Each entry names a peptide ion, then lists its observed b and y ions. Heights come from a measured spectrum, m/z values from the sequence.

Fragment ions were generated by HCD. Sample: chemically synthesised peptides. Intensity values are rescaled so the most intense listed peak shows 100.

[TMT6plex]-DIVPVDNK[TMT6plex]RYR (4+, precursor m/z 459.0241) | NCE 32
175.12 2 y1
322.53 20 y5+++
345.20 8 b1
426.25 8 y8+++
458.28 29 b2
459.27 100 y9+++
483.30 4 y5++
499.30 1 b9+++
540.81 4 y6++
553.66 2 b10+++
557.35 15 b3
590.34 4 y7++
638.87 31 y8++
688.40 2 y9++
744.95 1 y10++
868.50 5 b6

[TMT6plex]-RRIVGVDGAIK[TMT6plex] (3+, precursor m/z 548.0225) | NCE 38
271.69 3 b2++
328.23 2 b3++
376.28 26 y1
377.77 1 b4++
386.27 2 b1
406.28 3 b5++
455.81 6 b6++
489.36 11 y2
513.32 100 b7++
541.84 4 b8++
560.40 5 y3
577.35 5 b9++
617.42 61 y4
628.90 3 y10++
633.90 4 b10++
732.45 7 y5
888.54 2 y7
1025.64 3 b7
1100.69 1 y9

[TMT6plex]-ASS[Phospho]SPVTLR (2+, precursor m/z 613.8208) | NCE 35
175.12 100 y1
288.20 9 y2
301.21 38 b1
388.24 14 b2
389.25 11 y3
585.37 35 y5
642.27 4 b4
672.40 45 y6
838.39 8 b6

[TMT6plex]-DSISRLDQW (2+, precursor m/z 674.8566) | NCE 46
205.10 11 y1
333.16 2 y2
345.20 52 b1
359.19 1 y5++
394.73 26 b5++
432.23 100 b2
451.27 2 b6++
508.78 34 b7++
545.31 72 b3
572.81 2 b8++
632.35 37 b4
788.45 8 b5
804.40 4 y6
917.48 3 y7
1004.52 26 y8
1016.56 2 b7

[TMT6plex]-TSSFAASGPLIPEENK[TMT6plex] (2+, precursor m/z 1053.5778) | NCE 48
331.22 73 b1
376.28 36 y1
418.25 65 b2
490.32 23 y2
505.28 100 b3
619.36 12 y3
652.35 75 b4
723.39 67 b5
748.40 4 y4
794.42 28 b6
845.46 21 y5
881.46 17 b7
938.48 19 b8
1035.53 2 b9
1148.61 1 b10

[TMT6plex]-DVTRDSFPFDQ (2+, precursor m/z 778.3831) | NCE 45
147.08 30 y1
262.10 31 y2
345.20 100 b1
408.72 44 b5++
409.17 6 y3
444.27 52 b2
452.24 20 b6++
506.22 16 y4
525.77 7 b7++
545.31 33 b3
574.30 9 b8++
647.84 3 b9++
653.29 2 y5
701.41 4 b4
705.35 8 b10++
816.44 7 b5
903.47 6 b6
1050.54 2 b7
1211.57 4 y10

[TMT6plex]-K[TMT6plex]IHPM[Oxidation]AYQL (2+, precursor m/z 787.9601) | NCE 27
260.16 4 y2
423.22 2 y3
467.82 3 b4++
494.26 1 y4
541.33 28 b5++
576.85 38 b6++
587.43 16 b1
641.30 1 y5
658.38 79 b7++
700.51 20 b2
722.41 100 b8++
738.35 59 y6
837.57 93 b3
875.41 6 y7
988.49 2 y8

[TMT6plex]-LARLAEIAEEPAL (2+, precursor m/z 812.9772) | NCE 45
132.10 13 y1
203.14 27 y2
300.19 35 y3
343.25 31 b1
414.29 23 b2
442.28 100 b6++
498.82 24 b7++
534.34 35 b8++
570.39 16 b3
598.86 36 b9++
663.38 8 b10++
683.48 4 b4
754.51 7 b5
883.56 50 b6
996.64 10 b7
1067.68 12 b8
1196.72 18 b9
1325.76 3 b10

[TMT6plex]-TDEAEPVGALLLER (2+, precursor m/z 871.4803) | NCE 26
175.12 62 y1
304.16 6 y2
331.22 24 b1
417.25 5 y3
446.24 89 b2
530.33 6 y4
575.29 40 b3
643.41 4 y5
646.32 23 b4
714.45 3 y6
771.47 11 y7
775.37 100 b5
967.59 81 y9
971.49 12 b7
1028.51 5 b8
1096.64 13 y10
1099.55 12 b9
1167.67 22 y11
1212.63 10 b10
1296.72 38 y12
1325.71 8 b11
1411.74 11 y13
1438.80 4 b12
1567.84 17 b13

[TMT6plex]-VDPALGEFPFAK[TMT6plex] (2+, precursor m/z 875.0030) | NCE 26
329.24 13 b1
376.28 9 y1
444.27 100 b2
447.31 5 y2
612.36 5 b4
653.37 2 y10++
691.43 19 y4
710.89 2 y11++
725.44 12 b5
782.46 3 b6
838.50 11 y5
911.50 9 b7
967.55 2 y6
1024.57 11 y7
1058.57 9 b8
1137.65 3 y8
1302.69 2 b10
1305.74 48 y10
1373.73 3 b11
1420.77 7 y11

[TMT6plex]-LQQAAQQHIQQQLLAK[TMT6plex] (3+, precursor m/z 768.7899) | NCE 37
224.16 1 y2++
343.25 22 b1
376.28 67 y1
447.31 92 y2
471.31 24 b2
560.40 79 y3
567.81 97 b8++
599.37 34 b3
624.36 36 b9++
654.40 7 y9++
670.41 53 b4
673.48 56 y4
688.39 37 b10++
741.45 63 b5
752.42 22 b11++
801.54 33 y5
816.44 20 b12++
817.98 1 y12++
853.50 3 y13++
869.50 68 b6
872.99 7 b13++
929.60 28 y6
965.05 2 b15++
981.56 4 y15++
997.56 100 b7
1057.66 37 y7
1134.62 14 b8
1170.74 13 y8
1247.71 5 b9
1307.80 4 y9
1375.76 1 b10

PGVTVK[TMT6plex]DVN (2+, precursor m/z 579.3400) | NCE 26
133.06 5 y1
155.08 19 b2
232.13 4 y2
254.15 32 b3
355.20 11 b4
406.27 30 b6++
454.27 8 b5
463.78 100 b7++
502.30 3 y7++
513.31 74 b8++
704.41 41 y4
803.48 23 y5
811.52 6 b6
904.53 51 y6
926.55 7 b7
1003.60 8 y7
1060.62 15 y8

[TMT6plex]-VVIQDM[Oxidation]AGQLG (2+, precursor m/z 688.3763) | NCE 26
189.12 25 y2
428.31 30 b2
541.39 51 b3
669.45 79 b4
784.48 92 b5
931.51 100 b6
1002.55 62 b7
1059.57 83 b8
1187.63 64 b9

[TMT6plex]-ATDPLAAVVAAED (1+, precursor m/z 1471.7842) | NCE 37
301.21 10 b1
402.26 9 b2
517.28 100 b3
614.33 7 b4
727.42 20 b5
798.46 32 b6
869.49 33 b7
968.56 15 b8
1067.63 7 b9
1138.67 2 b10